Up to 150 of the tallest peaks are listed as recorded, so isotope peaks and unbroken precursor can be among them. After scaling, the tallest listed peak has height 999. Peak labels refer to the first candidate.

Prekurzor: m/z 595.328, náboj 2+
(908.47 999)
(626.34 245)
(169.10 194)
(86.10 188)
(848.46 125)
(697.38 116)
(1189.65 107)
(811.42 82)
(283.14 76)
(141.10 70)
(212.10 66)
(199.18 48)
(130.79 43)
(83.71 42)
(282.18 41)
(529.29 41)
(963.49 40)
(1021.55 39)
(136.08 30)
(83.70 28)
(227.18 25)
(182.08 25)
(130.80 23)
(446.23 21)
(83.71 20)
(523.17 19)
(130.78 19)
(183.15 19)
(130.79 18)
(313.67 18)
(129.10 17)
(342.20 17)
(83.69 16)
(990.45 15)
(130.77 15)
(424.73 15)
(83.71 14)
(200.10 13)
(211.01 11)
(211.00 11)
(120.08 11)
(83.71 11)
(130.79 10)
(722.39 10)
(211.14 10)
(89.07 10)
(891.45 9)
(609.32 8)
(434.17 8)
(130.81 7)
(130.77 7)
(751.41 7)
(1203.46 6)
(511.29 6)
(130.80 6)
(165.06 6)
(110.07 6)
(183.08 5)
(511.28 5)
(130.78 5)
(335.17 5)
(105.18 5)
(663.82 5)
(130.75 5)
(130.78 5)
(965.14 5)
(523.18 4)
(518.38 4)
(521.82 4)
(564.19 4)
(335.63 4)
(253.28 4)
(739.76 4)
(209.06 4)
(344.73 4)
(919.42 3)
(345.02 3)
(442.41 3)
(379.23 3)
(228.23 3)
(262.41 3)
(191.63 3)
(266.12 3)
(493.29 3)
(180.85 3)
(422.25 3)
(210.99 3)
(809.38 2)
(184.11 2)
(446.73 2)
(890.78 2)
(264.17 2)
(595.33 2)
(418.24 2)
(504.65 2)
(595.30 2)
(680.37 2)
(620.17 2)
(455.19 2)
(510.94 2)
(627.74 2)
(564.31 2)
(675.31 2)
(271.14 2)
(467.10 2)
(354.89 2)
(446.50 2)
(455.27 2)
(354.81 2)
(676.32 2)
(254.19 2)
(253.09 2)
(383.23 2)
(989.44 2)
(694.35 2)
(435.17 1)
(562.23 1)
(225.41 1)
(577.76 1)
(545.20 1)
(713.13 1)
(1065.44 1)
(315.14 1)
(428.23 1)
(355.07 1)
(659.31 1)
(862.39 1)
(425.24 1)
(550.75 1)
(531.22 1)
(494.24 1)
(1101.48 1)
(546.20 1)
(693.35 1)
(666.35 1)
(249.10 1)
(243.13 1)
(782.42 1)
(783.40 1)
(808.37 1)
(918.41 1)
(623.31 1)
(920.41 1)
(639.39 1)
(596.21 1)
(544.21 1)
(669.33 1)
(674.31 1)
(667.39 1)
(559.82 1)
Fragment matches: 529.29 is y4 | 626.34 is y5 +P | 313.67 is y5^2 | 697.38 is y6 +A | 811.42 is y7 +N | 908.47 is y8 +P | 1021.55 is y9 +I | 511.28 is y9^2 | 559.82 is y10^2 +P | 169.10 is b2 +AP | 282.18 is b3 +I | 379.23 is b4 +P | 564.31 is b6 +NA | 609.32 is y5-NH3 | 891.45 is y8-NH3 | 446.23 is y8-NH3^2 | 264.17 is b3-H2O | 141.10 is a2 | 254.19 is a3 | 1189.65 is prec | 183.15 is int(PI-CO) | 184.11 is int(PN-CO) | 211.14 is int(PI) | 212.10 is int(PN) | 283.14 is int(PNA) | 422.25 is int(PPAR) | 86.10 is L/I immonium | 446.73 is y8-NH3^2 iso1
Hits:
* APIPNAPPARW, confident, 99%
Modifications: none; Taxon: Homo sapiens

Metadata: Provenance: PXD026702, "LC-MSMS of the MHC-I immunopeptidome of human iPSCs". The sample under study is from Homo sapiens. Experimental condition: strain: Fibro-iPSC; material: cells; treatment: interferon gamma; dose: 40 ng/mL; time: 72 hours; extract: MHC class I immunoprecipitation (W6/32). The peptides went into the measurement without being digested by a protease. Acquisition was done on Q Exactive HF.